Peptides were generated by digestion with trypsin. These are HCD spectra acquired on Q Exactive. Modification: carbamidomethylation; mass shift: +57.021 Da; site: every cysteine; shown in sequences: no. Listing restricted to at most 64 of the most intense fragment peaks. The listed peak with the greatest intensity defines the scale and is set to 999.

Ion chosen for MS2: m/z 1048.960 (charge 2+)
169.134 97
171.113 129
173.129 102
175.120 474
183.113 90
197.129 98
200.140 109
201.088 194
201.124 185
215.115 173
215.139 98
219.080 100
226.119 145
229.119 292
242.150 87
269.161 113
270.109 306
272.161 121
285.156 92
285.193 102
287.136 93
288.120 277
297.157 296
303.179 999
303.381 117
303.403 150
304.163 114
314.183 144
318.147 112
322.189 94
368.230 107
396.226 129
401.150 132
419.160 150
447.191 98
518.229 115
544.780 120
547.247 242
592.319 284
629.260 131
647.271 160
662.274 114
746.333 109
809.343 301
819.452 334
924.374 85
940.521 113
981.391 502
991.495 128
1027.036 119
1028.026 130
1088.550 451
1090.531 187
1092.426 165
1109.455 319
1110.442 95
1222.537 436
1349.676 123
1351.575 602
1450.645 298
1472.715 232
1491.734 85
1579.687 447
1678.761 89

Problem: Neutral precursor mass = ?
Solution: The expression (m/z − 1.00728) × 2 evaluates to 2095.905 Da.

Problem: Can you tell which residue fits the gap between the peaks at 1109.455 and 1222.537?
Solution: Gap of 113.082 observed, consistent with residue mass 113.084 for leucine or isoleucine (L/I).

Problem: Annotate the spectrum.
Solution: 175.120 = y1, 303.179 = y2, 547.247 = y4, 662.274 = y5, 809.343 = y6, 924.374 = y7, 981.391 = y8, 1109.455 = y9, 1222.537 = y10, 1351.575 = y11, 1450.645 = y12, 1579.687 = y13, 1678.761 = y14, 201.088 = b2, 288.120 = b3, 419.160 = b4, 518.229 = b5, 647.271 = b6, 746.333 = b7, 1092.426 = y9-NH3, 270.109 = b3-H2O, 401.150 = b4-H2O, 629.260 = b6-H2O, 201.124 = int. VE-CO, 219.080 = int. SM, 229.119 = int. VE, 242.150 = int. IQ, 318.147 = int. SMV, 447.191 = int. ESMV

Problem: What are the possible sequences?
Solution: AESMVEVEIQGDFDEDQR
Probability: 99%

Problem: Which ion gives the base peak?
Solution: The peak at m/z 303.179 comes from y2, that is, the last 2 residues (QR), charge 1+.

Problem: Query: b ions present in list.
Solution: b2, b3, b4, b5, b6 and b7.

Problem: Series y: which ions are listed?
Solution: y1, y2, y4, y5, y6, y7, y8, y9, y10, y11, y12, y13 and y14.